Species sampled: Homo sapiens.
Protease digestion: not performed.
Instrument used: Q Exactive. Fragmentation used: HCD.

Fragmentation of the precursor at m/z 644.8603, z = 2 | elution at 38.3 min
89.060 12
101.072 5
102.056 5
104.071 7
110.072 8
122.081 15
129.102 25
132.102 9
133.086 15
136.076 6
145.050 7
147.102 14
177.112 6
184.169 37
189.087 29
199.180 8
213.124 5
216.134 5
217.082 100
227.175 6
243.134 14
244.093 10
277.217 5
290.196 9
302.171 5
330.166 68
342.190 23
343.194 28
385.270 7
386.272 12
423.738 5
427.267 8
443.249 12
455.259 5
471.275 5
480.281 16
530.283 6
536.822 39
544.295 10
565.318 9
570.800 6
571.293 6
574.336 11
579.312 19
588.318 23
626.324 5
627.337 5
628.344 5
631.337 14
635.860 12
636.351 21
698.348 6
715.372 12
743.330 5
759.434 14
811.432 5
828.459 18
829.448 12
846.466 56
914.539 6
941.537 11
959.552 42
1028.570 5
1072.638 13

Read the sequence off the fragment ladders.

Precursor neutral mass is 1287.706 Da (m/z 644.8603, charge state 2+).

y series read C-terminus first; origin at water plus a proton (19.018):
y1 132.102: +113.084 = L/I
y(n) 631.337: +499.235 = a gap of unknown composition
y(n) 759.434: +128.097 = K
y(n) 846.466: +87.032 = S
y(n) 959.552: +113.086 = L/I
y(n) 1072.638: +113.086 = L/I
Subtracting the last y ion from MH+: 216.08 = possibly C + L/I, or D + T, or E + S

b ladder, read from the N-terminal end, beginning with a proton (1.007):
b2 217.082: +216.075 = possibly C + L/I, or D + T, or E + S
b3 330.166: +113.084 = L/I
b4 443.249: +113.083 = L/I
b5 530.283: +87.034 = S
b(n) 914.539: +384.256 = a gap of unknown composition
b(n) 1028.570: +114.031 = N
(MH+ - H2O) less the final b ion: 242.13 = possibly E + L/I, or K + N

The complement of y 631.337 lies 256.16 from b 914.539: possibly K + Q
The complement of y 132.102 lies 129.05 from b 1028.570: E

What the steps support is [216.075 Da]LLSK[256.16 Da]NEL; they leave the rest open. Any L could be I.

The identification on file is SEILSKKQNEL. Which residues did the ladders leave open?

Gap 216.075 -> SE (216.075)
Gap 256.16 -> KQ (256.154)
Its calculated mass is 1287.703 Da, and the precursor gives 1287.706.

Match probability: 0.99
Peak assignments: 132.102 = y1; 631.337 = y5; 759.434 = y6; 846.466 = y7; 423.738 = y7++; 959.552 = y8; 480.281 = y8++; 1072.638 = y9; 536.822 = y9++; 217.082 = b2; 330.166 = b3; 443.249 = b4; 530.283 = b5; 914.539 = b8; 1028.570 = b9; 579.312 = b10++; 243.134 = y2-H2O; 828.459 = y7-H2O; 829.448 = y7-NH3; 941.537 = y8-H2O; 471.275 = y8-H2O++; 570.800 = b10-NH3++; 189.087 = a2; 302.171 = a3; 635.860 = precursor-H2O++; 636.351 = precursor-NH3++; 199.180 = int IL-CO; 216.134 = int SK; 227.175 = int IL; 244.093 = int NE; 101.072 = immonium Q; 102.056 = immonium E